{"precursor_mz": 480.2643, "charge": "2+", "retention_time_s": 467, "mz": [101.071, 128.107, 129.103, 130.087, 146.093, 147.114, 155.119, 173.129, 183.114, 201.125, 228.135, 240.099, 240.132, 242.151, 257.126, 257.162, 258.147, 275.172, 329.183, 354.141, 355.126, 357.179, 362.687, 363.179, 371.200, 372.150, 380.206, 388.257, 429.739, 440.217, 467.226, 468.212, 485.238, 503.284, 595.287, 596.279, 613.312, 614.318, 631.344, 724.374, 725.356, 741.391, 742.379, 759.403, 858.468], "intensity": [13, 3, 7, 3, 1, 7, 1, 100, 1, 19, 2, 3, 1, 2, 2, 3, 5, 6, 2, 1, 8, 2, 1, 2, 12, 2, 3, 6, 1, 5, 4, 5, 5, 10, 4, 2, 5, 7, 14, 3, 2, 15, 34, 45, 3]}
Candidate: TVQQDLQK
Confidence: 99%
Molecular formula: C40H70N12O15
Precursor mass error: +5.9 ppm
Intensity explained: 88%
Bond coverage: 7 of 7
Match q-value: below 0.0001
Measured neutral mass: 958.514 Da
Residues whose order the peaks leave open: none
Fragment assignments: {"immonium Q": 101.071, "y1-H2O": 129.103, "y1-NH3": 130.087, "y1": 147.114, "a2": 173.129, "b2-H2O": 183.114, "b2": 201.125, "int. VQ": 228.135, "int. LQ": 242.151, "int. QQ": 257.126, "y2-H2O": 257.162, "y2-NH3": 258.147, "y2": 275.172, "b3": 329.183, "int. QDL": 357.179, "y6-H2O²⁺": 371.200, "int. QQD": 372.150, "y6²⁺": 380.206, "y3": 388.257, "y7²⁺": 429.739, "b4-NH3": 440.217, "int. QQDL": 485.238, "y4": 503.284, "y5-NH3": 614.318, "y5": 631.344, "y6-H2O": 741.391, "y6-NH3": 742.379, "y6": 759.403, "y7": 858.468}

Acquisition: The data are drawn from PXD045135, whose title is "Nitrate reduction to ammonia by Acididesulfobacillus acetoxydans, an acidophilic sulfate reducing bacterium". Derived from Acididesulfobacillus acetoxydans. The proteins had been digested by trypsin. Mass spectrometer Orbitrap Exploris 480, fragmentation HCD.